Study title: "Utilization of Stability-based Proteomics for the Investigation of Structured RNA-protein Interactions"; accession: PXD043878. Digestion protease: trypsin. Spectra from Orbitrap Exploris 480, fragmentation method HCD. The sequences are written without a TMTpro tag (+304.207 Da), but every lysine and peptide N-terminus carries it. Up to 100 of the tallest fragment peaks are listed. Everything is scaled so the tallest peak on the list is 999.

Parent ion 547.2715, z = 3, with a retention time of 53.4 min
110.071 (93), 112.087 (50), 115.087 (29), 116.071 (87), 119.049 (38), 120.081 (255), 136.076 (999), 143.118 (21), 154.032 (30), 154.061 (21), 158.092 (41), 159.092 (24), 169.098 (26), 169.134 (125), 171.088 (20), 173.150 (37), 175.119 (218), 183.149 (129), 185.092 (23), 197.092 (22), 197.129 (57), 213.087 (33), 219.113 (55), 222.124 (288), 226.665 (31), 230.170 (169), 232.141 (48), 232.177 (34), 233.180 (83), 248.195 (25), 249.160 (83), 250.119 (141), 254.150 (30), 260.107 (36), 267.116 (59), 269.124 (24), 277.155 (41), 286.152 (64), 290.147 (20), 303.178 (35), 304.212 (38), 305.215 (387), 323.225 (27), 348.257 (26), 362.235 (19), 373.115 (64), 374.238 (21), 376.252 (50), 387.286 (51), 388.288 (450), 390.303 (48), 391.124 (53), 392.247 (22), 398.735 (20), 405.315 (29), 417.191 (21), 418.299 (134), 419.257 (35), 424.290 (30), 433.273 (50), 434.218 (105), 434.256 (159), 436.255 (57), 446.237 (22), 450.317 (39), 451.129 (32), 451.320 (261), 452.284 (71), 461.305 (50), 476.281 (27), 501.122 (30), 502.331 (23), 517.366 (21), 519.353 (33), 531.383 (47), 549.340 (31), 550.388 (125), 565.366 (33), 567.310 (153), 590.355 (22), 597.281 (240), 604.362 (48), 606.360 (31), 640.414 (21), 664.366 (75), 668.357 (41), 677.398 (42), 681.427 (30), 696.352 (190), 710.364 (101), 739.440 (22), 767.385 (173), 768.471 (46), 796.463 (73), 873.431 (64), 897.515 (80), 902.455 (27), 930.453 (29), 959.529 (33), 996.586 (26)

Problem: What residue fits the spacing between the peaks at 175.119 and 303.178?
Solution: The two peaks differ by 128.059; this matches glutamine (Q), residue mass 128.059.

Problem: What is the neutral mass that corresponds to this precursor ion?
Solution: 1638.793 Da, where the mass equals 3 times (m/z − 1.00728).

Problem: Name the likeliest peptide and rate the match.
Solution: FDEAYIYMQR
Reliability: very strong

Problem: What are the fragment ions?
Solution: y1 +R 175.119; y2 +Q 303.178; y3 +M 434.218; y4 +Y 597.281; y5 +I 710.364; y6 +Y 873.431; b1 +F 452.284; b2 +D 567.310; b3 +E 696.352; b4 +A 767.385; b5 +Y 930.453; y1-NH3 158.092; y2-NH3 286.152; y3-NH3 417.191; a1 424.290; a3 668.357; a5 902.455; imm(R-NH3) 112.087; imm(F) 120.081; imm(Y) 136.076; intact tag 305.215

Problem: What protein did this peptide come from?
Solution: Tetratricopeptide repeat protein 19, mitochondrial (TTC19, Q6DKK2), residues 295 to 304.

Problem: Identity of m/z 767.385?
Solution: The ion b4 gives the peak at m/z 767.385; it corresponds to the first 4 residues (FDEA), charge 1+.

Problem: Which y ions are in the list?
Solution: y1, y2, y3, y4, y5 and y6.